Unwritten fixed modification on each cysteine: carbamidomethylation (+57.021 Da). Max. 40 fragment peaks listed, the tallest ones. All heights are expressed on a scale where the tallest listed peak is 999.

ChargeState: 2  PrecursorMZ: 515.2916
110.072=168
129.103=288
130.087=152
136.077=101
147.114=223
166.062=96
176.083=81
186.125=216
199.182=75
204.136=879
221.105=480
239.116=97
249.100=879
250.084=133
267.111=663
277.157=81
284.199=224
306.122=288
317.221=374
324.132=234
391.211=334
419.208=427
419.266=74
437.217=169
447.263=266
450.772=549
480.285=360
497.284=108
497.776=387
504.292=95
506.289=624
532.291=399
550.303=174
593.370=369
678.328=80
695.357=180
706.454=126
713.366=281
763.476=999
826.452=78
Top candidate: EHGIIYIGK
Conf.: 99%
Other contenders: none in contention
PTMs: none
Molecular formula: C48H76N12O13
Precursor mass error: +3.1 ppm
Matched intensity: 84%
Bonds covered: 8 of 8
Assignments: {"y1 +K": 147.114, "y2 +G": 204.136, "y3 +I": 317.221, "y4 +Y": 480.285, "y5 +I": 593.370, "y6 +I": 706.454, "y7 +G": 763.476, "y8^2 +H": 450.772, "b2 +EH": 267.111, "b3 +G": 324.132, "b4 +I": 437.217, "b5 +I": 550.303, "b6 +Y": 713.366, "b7 +I": 826.452, "y1-H2O": 129.103, "y1-NH3": 130.087, "y2-H2O": 186.125, "b2-H2O": 249.100, "b3-H2O": 306.122, "b4-H2O": 419.208, "b5-H2O": 532.291, "b6-H2O": 695.357, "a2": 239.116, "precursor-H2O^2": 506.289, "int. IY": 277.157, "int. GII": 284.199, "int. GIIY": 447.263, "immonium H": 110.072, "immonium Y": 136.077}

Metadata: Sampled organism(s): Homo sapiens. The method of fragmentation was HCD.